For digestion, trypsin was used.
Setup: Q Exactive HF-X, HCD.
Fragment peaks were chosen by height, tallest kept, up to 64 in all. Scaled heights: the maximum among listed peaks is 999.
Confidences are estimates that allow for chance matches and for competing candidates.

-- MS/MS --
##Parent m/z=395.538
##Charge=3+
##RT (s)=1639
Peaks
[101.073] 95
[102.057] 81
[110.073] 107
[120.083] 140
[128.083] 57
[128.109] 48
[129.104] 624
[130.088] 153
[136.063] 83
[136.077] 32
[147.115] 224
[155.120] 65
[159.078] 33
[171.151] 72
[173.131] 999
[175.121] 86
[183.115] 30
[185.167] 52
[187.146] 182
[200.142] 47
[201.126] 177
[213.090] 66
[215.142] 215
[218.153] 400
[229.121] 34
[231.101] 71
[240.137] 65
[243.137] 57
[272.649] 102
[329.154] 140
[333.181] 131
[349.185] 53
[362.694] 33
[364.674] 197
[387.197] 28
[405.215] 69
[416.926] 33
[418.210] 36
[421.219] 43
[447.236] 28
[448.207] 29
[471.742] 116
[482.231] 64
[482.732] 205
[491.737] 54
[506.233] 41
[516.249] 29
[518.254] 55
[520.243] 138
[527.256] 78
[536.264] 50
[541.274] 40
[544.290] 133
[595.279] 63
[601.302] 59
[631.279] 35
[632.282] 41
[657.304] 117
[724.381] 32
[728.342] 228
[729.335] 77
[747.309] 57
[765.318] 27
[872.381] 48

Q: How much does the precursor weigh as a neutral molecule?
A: Taking the proton mass 1.00728 off the m/z and then multiplying by 3 gives 1183.592 Da.

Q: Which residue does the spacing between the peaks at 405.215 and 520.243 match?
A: Gap: 115.028 | Match: aspartate (D) | Residue mass: 115.027

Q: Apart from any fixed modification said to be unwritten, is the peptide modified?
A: Modifications to report: none.

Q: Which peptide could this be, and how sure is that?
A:
1) LETIAHDTER (confident, 99%)

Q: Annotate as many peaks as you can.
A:
728.342 y6
215.142 a2
364.674 y6(2+)
329.154 y5(2+)
520.243 y4
657.304 y5
471.742 y8(2+)
110.073 imm. H
175.121 y1
102.057 imm. E
527.256 y9-H2O(2+)
405.215 y3
243.137 b2
536.264 y9(2+)
421.219 y7(2+)